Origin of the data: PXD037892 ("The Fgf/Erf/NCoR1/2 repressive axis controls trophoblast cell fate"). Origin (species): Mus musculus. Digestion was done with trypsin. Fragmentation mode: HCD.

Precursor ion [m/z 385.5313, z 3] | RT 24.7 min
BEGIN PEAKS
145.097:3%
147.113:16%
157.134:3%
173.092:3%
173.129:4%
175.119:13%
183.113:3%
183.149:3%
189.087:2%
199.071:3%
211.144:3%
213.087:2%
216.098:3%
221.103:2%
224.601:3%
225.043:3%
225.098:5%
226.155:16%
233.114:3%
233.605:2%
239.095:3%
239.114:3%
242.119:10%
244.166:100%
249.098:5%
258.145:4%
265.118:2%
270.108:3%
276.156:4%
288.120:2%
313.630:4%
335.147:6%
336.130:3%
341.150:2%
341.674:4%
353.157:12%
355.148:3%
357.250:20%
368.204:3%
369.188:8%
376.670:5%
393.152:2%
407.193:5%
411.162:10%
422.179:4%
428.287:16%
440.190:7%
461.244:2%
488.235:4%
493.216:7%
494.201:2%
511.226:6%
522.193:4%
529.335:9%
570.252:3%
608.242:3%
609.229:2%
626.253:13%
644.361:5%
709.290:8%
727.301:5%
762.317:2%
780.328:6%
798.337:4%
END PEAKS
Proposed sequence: SQHSADTALPK
Match probability: 0.98
Modified residues: none
Mass error: -0.6 ppm
Backbone bonds with an ion: 9 of 10
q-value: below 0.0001
From protein: Treacle protein domain-containing protein (Tcof1, Q3TAB2)
Precursor neutral mass: 1153.572 Da
Order not fixed by the main ion series: S1-Q2
Fragment matches:
BEGIN PEAKS
145.097:3% "internal TA-CO"
147.113:16% "y(1)"
157.134:3% "?"
173.092:3% "internal TA"
173.129:4% "?"
175.119:13% "?"
183.113:3% "?"
183.149:3% "internal LP-CO"
189.087:2% "?"
199.071:3% "b(2)-NH3"
211.144:3% "internal LP"
213.087:2% "?"
216.098:3% "b(2)"
221.103:2% "?"
224.601:3% "?"
225.043:3% "?"
225.098:5% "internal HS"
226.155:16% "y(2)-H2O"
233.114:3% "?"
233.605:2% "?"
239.095:3% "?"
239.114:3% "?"
242.119:10% "?"
244.166:100% "y(2)"
249.098:5% "?"
258.145:4% "?"
265.118:2% "?"
270.108:3% "internal ADT-H2O"
276.156:4% "?"
288.120:2% "internal ADT"
313.630:4% "b(6)^2"
335.147:6% "b(3)-H2O"
336.130:3% "b(3)-NH3"
341.150:2% "?"
341.674:4% "?"
353.157:12% "b(3)"
355.148:3% "b(7)-H2O^2"
357.250:20% "y(3)"
368.204:3% "?"
369.188:8% "?"
376.670:5% "?"
393.152:2% "?"
407.193:5% "?"
411.162:10% "internal HSAD"
422.179:4% "b(4)-H2O"
428.287:16% "y(4)"
440.190:7% "b(4)"
461.244:2% "y(9)-H2O^2"
488.235:4% "?"
493.216:7% "b(5)-H2O"
494.201:2% "b(5)-NH3"
511.226:6% "b(5)"
522.193:4% "?"
529.335:9% "y(5)"
570.252:3% "?"
608.242:3% "b(6)-H2O"
609.229:2% "b(6)-NH3"
626.253:13% "b(6)"
644.361:5% "y(6)"
709.290:8% "b(7)-H2O"
727.301:5% "b(7)"
762.317:2% "?"
780.328:6% "b(8)-H2O"
798.337:4% "b(8)"
END PEAKS